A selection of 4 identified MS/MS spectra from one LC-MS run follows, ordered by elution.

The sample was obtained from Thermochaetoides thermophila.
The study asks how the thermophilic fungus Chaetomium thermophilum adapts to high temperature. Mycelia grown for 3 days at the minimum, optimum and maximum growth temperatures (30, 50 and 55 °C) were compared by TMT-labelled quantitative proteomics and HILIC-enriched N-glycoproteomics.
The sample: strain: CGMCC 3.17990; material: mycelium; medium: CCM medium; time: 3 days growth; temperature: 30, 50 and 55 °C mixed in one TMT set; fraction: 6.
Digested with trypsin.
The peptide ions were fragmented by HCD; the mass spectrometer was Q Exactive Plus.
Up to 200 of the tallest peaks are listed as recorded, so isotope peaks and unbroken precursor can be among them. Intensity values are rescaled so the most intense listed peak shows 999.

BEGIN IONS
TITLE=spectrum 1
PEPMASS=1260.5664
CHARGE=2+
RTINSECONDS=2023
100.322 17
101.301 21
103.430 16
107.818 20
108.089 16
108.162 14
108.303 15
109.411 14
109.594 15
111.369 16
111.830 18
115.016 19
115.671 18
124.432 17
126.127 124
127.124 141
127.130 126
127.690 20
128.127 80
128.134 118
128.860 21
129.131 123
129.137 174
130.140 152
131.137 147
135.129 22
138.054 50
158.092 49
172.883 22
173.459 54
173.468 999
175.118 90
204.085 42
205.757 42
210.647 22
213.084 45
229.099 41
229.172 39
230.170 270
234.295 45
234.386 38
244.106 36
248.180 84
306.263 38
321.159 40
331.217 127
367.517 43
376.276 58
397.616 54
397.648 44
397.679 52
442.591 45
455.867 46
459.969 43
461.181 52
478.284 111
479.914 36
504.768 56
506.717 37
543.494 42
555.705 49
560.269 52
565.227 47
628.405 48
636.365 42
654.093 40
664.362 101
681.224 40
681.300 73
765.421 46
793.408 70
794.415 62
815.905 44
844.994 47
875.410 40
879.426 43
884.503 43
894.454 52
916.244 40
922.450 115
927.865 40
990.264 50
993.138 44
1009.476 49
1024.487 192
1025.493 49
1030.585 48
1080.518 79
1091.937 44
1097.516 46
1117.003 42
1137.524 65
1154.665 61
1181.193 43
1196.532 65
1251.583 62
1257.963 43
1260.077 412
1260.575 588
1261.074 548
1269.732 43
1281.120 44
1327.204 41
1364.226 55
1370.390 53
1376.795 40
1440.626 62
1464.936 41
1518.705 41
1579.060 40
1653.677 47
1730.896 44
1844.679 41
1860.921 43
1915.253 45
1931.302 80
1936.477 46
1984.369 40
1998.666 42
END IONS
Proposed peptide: [TMT6plex]-TFWEESAGWGDMIVSC[Carbamidomethyl]TSAR at M+1 (90%)
Formula: C107[13C]4H164N27[15N]O35S2
Backbone bonds with an ion: 12 of 19
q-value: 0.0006
What each peak is: tag reporter at 126.127, tag reporter at 127.124, tag reporter at 127.130, tag reporter at 128.127, tag reporter at 128.134, tag reporter at 129.131, tag reporter at 129.137, tag reporter at 130.140, tag reporter at 131.137, y1-NH3 at 158.092, y1 at 175.118, cleaved tag at 230.170, b1 at 331.217, b2 at 478.284, a3 at 636.365, b3 at 664.362, y6 at 681.300, b4 at 793.408, b4 13C at 794.415, a5 at 894.454, b5 at 922.450, b6 at 1009.476, y9 at 1024.487, y9 13C at 1025.493, b7 at 1080.518, b8 at 1137.524, y11 at 1196.532, precursor²⁺ at 1260.077, precursor²⁺ 13C at 1260.575, precursor²⁺ 13C2 at 1261.074

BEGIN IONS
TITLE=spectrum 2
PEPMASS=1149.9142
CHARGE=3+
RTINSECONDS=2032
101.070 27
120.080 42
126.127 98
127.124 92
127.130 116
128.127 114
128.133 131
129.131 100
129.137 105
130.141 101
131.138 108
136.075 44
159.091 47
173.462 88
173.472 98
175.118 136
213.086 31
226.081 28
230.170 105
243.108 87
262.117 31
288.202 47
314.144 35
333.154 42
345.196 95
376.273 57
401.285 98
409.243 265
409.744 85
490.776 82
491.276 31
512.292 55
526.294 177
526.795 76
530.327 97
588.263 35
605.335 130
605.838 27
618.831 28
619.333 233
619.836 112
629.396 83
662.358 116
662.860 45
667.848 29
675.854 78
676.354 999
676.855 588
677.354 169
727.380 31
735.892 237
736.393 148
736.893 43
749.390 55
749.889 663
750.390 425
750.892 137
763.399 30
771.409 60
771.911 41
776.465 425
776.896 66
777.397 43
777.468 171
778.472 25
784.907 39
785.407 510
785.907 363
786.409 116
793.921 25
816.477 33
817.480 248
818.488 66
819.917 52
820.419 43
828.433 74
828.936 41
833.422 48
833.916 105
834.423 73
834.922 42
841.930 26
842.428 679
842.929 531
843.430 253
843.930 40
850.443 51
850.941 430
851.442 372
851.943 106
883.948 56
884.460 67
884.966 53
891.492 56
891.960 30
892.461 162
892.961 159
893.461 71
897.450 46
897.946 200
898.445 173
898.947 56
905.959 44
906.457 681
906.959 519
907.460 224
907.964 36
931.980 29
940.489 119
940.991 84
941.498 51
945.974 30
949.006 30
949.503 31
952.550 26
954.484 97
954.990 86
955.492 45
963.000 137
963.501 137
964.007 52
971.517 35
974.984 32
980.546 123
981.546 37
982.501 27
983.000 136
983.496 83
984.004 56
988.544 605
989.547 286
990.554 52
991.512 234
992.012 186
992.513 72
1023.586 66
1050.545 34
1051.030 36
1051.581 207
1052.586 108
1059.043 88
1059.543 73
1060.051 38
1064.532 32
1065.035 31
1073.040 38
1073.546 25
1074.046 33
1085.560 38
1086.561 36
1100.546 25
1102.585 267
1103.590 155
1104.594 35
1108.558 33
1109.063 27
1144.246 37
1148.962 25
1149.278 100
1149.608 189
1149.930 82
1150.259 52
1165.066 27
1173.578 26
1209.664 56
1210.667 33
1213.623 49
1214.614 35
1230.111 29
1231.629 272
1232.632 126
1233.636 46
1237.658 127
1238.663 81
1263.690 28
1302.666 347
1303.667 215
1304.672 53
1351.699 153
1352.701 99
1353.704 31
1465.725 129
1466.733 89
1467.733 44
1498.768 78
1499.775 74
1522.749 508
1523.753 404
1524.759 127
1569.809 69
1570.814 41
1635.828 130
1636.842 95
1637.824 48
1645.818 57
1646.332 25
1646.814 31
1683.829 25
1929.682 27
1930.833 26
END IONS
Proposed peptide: [TMT6plex]-DK[TMT6plex]DYAWNFANQLGYAENPDFVELLR at M+1 (99%)
Formula: C153[13C]8H234N36[15N]2O46
Backbone bonds with an ion: 23 of 24
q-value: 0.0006
What each peak is: Imm-Q at 101.070, Imm-F at 120.080, tag reporter at 126.127, tag reporter at 127.124, tag reporter at 127.130, tag reporter at 128.127, tag reporter at 128.133, tag reporter at 129.131, tag reporter at 129.137, tag reporter at 130.141, tag reporter at 131.138, Imm-Y at 136.075, Imm-W at 159.091, y1 at 175.118, int PD at 213.086, cleaved tag at 230.170, int NQ at 243.108, int NF at 262.117, y2 at 288.202, int ANQ at 314.144, int NFA at 333.154, b1 at 345.196, y3 at 401.285, b3²⁺ at 409.243, b3²⁺ 13C at 409.744, b4²⁺ at 490.776, b4²⁺ 13C at 491.276, b5²⁺ at 526.294, b5²⁺ 13C at 526.795, y4 at 530.327, int PDFVE at 588.263, b6²⁺ at 619.333, b6²⁺ 13C at 619.836, y5 at 629.396, b7-NH3²⁺ at 667.848, b7²⁺ at 676.354, b7²⁺ 13C at 676.855, b7²⁺ 13C2 at 677.354, b8²⁺ at 749.889, b8²⁺ 13C at 750.390, b8²⁺ 13C2 at 750.892, y6 at 776.465, b9-NH3²⁺ at 776.896, b9-NH3²⁺ 13C at 777.397, y6 13C at 777.468, y6 13C2 at 778.472, b9²⁺ at 785.407, b9²⁺ 13C at 785.907, b9²⁺ 13C2 at 786.409, b3 at 817.480, b3 13C at 818.488, b10-H2O²⁺ at 833.422, b10-NH3²⁺ at 833.916, b10-NH3²⁺ 13C at 834.423, b10-NH3²⁺ 13C2 at 834.922, b10²⁺ at 842.428, b10²⁺ 13C at 842.929, b10²⁺ 13C2 at 843.430, b10²⁺ 13C3 at 843.930, y7 at 891.492, b11-H2O²⁺ at 897.450, b11-NH3²⁺ at 897.946, b11-NH3²⁺ 13C at 898.445, b11-NH3²⁺ 13C2 at 898.947, b11²⁺ at 906.457, b11²⁺ 13C at 906.959, b11²⁺ 13C2 at 907.460, b11²⁺ 13C3 at 907.964, a4 at 952.550, b12-NH3²⁺ at 954.484, b12-NH3²⁺ 13C at 954.990, b12-NH3²⁺ 13C2 at 955.492, b12²⁺ at 963.000, b12²⁺ 13C at 963.501, b12²⁺ 13C2 at 964.007, y8-NH3 at 971.517, y17²⁺ at 974.984, b4 at 980.546, b4 13C at 981.546, b13-H2O²⁺ at 982.501, b13-NH3²⁺ at 983.000, b13-NH3²⁺ 13C at 983.496, b13-NH3²⁺ 13C2 at 984.004, y8 at 988.544, y8 13C at 989.547, y8 13C2 at 990.554, b13²⁺ at 991.512, b13²⁺ 13C at 992.012, b13²⁺ 13C2 at 992.513, a5 at 1023.586, b5 at 1051.581, b5 13C at 1052.586, b14-NH3²⁺ at 1064.532, b14-NH3²⁺ 13C at 1065.035, b14²⁺ at 1073.040, b14²⁺ 13C at 1073.546, b14²⁺ 13C2 at 1074.046, y9-NH3 at 1085.560, y9-NH3 13C at 1086.561, y9 at 1102.585, y9 13C at 1103.590, y9 13C2 at 1104.594, b15²⁺ at 1108.558, b15²⁺ 13C at 1109.063, a6 at 1209.664, a6 13C at 1210.667, y10-H2O at 1213.623, b17²⁺ at 1230.111, y10 at 1231.629, y10 13C at 1232.632, y10 13C2 at 1233.636, b6 at 1237.658, b6 13C at 1238.663, y11 at 1302.666, y11 13C at 1303.667, y11 13C2 at 1304.672, b7 at 1351.699, b7 13C at 1352.701, b7 13C2 at 1353.704, y12 at 1465.725, y12 13C at 1466.733, y12 13C2 at 1467.733, b8 at 1498.768, b8 13C at 1499.775, y13 at 1522.749, y13 13C at 1523.753, y13 13C2 at 1524.759, b9 at 1569.809, b9 13C at 1570.814, y14 at 1635.828, y14 13C at 1636.842

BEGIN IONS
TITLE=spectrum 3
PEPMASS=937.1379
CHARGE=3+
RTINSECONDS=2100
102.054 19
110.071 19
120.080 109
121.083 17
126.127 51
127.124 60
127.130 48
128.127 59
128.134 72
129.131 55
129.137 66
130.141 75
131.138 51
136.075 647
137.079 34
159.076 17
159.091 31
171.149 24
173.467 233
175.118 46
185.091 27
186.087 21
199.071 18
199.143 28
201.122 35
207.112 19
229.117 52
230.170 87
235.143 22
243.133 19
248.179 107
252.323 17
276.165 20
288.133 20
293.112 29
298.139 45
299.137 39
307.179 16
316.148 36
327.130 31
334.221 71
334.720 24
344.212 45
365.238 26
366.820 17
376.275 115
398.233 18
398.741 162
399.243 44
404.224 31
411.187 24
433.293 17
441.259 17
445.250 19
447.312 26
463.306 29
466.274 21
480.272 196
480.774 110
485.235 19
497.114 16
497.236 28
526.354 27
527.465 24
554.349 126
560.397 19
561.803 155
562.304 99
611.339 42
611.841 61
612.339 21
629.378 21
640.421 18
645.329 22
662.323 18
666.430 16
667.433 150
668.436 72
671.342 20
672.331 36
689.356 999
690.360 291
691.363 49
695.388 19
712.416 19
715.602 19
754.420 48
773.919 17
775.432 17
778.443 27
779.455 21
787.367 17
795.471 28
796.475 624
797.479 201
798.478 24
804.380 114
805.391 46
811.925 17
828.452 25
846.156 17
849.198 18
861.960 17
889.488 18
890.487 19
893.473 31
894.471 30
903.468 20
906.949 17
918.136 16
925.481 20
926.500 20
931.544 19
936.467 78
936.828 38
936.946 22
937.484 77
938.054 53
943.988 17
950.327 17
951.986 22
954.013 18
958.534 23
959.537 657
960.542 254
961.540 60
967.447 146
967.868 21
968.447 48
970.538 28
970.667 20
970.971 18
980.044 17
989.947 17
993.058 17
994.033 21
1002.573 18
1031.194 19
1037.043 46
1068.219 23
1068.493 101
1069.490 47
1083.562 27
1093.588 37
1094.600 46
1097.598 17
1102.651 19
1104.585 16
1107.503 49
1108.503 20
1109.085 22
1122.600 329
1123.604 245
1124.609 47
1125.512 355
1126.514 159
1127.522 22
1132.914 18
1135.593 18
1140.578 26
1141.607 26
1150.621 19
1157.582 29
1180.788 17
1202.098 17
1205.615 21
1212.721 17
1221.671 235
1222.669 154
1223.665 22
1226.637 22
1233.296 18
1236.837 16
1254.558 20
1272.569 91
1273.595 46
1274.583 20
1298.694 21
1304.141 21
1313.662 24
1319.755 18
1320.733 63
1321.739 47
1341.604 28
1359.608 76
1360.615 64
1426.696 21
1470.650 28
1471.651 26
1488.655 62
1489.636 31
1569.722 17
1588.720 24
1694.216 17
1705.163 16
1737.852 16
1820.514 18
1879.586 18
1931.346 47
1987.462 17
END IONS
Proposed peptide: [TMT6plex]-NPLIEYYVVESFGTYDPSTGATR at M+1 (99%)
Formula: C125[13C]4H191N28[15N]O41
Backbone bonds with an ion: 17 of 22
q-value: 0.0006
What each peak is: Imm-E at 102.054, Imm-F at 120.080, Imm-F 13C at 121.083, tag reporter at 126.127, tag reporter at 127.124, tag reporter at 127.130, tag reporter at 128.127, tag reporter at 128.134, tag reporter at 129.131, tag reporter at 129.137, tag reporter at 130.141, tag reporter at 131.138, Imm-Y at 136.075, Imm-Y 13C at 137.079, int GT at 159.076, int VV-CO at 171.149, y1 at 175.118, int PS at 185.091, int VV at 199.143, int VE-CO at 201.122, int VE at 229.117, cleaved tag at 230.170, int IE at 243.133, y2 at 276.165, int EY at 293.112, int VES-H2O at 298.139, int YY-CO at 299.137, int VES at 316.148, int YY at 327.130, b1 at 344.212, y4 at 404.224, a3 at 526.354, b3 at 554.349, b4 at 667.433, b4 13C at 668.436, y7-H2O at 671.342, y7-NH3 at 672.331, y7 at 689.356, y7 13C at 690.360, y7 13C2 at 691.363, b5 at 796.475, b5 13C at 797.479, b5 13C2 at 798.478, y8 at 804.380, y8 13C at 805.391, a6 at 931.544, b6 at 959.537, b6 13C at 960.542, b6 13C2 at 961.540, y9 at 967.447, y9 13C at 968.447, y10 at 1068.493, y10 13C at 1069.490, a7 at 1094.600, b7-H2O at 1104.585, y11-H2O at 1107.503, y11-H2O 13C at 1108.503, b7 at 1122.600, b7 13C at 1123.604, b7 13C2 at 1124.609, y11 at 1125.512, y11 13C at 1126.514, y11 13C2 at 1127.522, b8 at 1221.671, b8 13C at 1222.669, b8 13C2 at 1223.665, b9 at 1320.733, b9 13C at 1321.739, y13-H2O at 1341.604, y13 at 1359.608, y13 13C at 1360.615, y14-H2O at 1470.650, y14-H2O 13C at 1471.651, y14 at 1488.655, y15-H2O at 1569.722

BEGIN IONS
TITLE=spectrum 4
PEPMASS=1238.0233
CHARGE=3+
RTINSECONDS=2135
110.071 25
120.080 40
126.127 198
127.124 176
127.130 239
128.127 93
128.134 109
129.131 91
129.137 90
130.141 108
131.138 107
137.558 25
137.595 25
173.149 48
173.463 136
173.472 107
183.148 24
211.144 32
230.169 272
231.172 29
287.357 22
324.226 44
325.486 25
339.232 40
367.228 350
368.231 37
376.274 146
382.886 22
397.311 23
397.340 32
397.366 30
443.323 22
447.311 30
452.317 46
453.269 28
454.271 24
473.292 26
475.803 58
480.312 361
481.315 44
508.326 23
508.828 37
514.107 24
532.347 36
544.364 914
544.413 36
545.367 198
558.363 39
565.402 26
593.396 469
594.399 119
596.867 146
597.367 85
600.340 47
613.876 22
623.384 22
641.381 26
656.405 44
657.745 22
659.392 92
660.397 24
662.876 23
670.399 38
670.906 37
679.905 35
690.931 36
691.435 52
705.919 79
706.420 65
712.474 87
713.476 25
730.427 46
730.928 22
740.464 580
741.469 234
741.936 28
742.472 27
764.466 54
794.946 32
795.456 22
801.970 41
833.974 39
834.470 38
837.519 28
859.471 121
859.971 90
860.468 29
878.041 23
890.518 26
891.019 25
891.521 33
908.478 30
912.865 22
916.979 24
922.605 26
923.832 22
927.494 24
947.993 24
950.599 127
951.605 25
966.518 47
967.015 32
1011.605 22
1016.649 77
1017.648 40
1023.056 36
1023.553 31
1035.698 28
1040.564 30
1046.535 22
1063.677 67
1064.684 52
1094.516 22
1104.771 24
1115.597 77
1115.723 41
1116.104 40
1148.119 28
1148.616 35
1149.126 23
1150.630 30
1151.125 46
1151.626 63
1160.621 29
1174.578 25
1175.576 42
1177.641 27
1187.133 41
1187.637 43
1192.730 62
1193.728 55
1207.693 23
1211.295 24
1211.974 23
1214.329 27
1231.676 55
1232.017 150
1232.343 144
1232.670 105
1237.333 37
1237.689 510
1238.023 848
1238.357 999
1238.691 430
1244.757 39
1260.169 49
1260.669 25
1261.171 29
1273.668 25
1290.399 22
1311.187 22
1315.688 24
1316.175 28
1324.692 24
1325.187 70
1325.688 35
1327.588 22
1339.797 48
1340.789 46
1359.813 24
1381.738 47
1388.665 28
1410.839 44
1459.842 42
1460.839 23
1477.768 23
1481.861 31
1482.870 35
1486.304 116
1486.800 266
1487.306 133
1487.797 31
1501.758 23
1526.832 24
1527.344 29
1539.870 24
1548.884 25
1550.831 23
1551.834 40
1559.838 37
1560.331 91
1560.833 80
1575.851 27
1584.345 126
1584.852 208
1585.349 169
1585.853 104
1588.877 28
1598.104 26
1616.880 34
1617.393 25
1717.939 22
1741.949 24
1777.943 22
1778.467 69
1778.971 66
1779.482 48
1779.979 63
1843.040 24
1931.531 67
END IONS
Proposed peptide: [TMT6plex]-HLLFPLLEFAAGQLVDEETNEVK[TMT6plex]DPAK[TMT6plex] at M+1 (99%)
Formula: C162[13C]12H275N36[15N]3O49
Backbone bonds with an ion: 25 of 26
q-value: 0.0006
What each peak is: Imm-H at 110.071, Imm-F at 120.080, tag reporter at 126.127, tag reporter at 127.124, tag reporter at 127.130, tag reporter at 128.127, tag reporter at 128.134, tag reporter at 129.131, tag reporter at 129.137, tag reporter at 130.141, tag reporter at 131.138, int PL-CO at 183.148, int PL at 211.144, cleaved tag at 230.169, cleaved tag 13C at 231.172, int PLL at 324.226, a1 at 339.232, b1 at 367.228, b1 13C at 368.231, y1 at 376.274, y2 at 447.311, a2 at 452.317, int PLLE at 453.269, int K[TMT6plex]D at 473.292, b6²⁺ at 475.803, b2 at 480.312, b2 13C at 481.315, y5²⁺ at 508.828, b7²⁺ at 532.347, y3 at 544.364, y3 13C at 545.367, y6²⁺ at 558.363, a3 at 565.402, b3 at 593.396, b3 13C at 594.399, b8²⁺ at 596.867, b8²⁺ 13C at 597.367, int PLLEF at 600.340, y7-H2O²⁺ at 613.876, y4-H2O at 641.381, y4 at 659.392, y4 13C at 660.397, b9²⁺ at 670.399, b9²⁺ 13C at 670.906, y8²⁺ at 679.905, b10²⁺ at 705.919, b10²⁺ 13C at 706.420, y9²⁺ at 730.427, y9²⁺ 13C at 730.928, b4 at 740.464, b4 13C at 741.469, b4 13C2 at 742.472, y10²⁺ at 794.946, b13²⁺ at 833.974, b13²⁺ 13C at 834.470, b5 at 837.519, y11²⁺ at 859.471, y11²⁺ 13C at 859.971, y11²⁺ 13C2 at 860.468, b14²⁺ at 890.518, b14²⁺ 13C at 891.019, b14²⁺ 13C2 at 891.521, y12-NH3²⁺ at 908.478, y12²⁺ at 916.979, a6 at 922.605, b6 at 950.599, b6 13C at 951.605, y13²⁺ at 966.518, y13²⁺ 13C at 967.015, y5 at 1016.649, y5 13C at 1017.648, y14²⁺ at 1023.056, y14²⁺ 13C at 1023.553, b7 at 1063.677, b7 13C at 1064.684, y16²⁺ at 1115.597, y6 at 1115.723, y16²⁺ 13C at 1116.104, y18-H2O²⁺ at 1177.641, b8 at 1192.730, b8 13C at 1193.728, precursor-H2O³⁺ at 1231.676, precursor-NH3³⁺ at 1232.017, precursor-NH3³⁺ 13C at 1232.343, precursor-NH3³⁺ 13C2 at 1232.670, precursor³⁺ at 1237.689, precursor³⁺ 13C at 1238.023, precursor³⁺ 13C2 at 1238.357, precursor³⁺ 13C3 at 1238.691, y7 at 1244.757, y19²⁺ at 1260.169, y19²⁺ 13C at 1260.669, y19²⁺ 13C2 at 1261.171, y20-H2O²⁺ at 1315.688, y20²⁺ at 1324.692, y20²⁺ 13C at 1325.187, y20²⁺ 13C2 at 1325.688, b9 at 1339.797, b9 13C at 1340.789, b10 at 1410.839, y9 at 1459.842, y9 13C at 1460.839, b11 at 1481.861, b11 13C at 1482.870, y23²⁺ at 1486.304, y23²⁺ 13C at 1486.800, y23²⁺ 13C2 at 1487.306, y23²⁺ 13C3 at 1487.797, b23²⁺ at 1526.832, b23²⁺ 13C at 1527.344, y24-H2O²⁺ at 1550.831, y24²⁺ at 1559.838, y24²⁺ 13C at 1560.331, y24²⁺ 13C2 at 1560.833, b24-NH3²⁺ at 1575.851, b24²⁺ at 1584.345, b24²⁺ 13C at 1584.852, b24²⁺ 13C2 at 1585.349, b24²⁺ 13C3 at 1585.853, y10 at 1588.877, y11 at 1717.939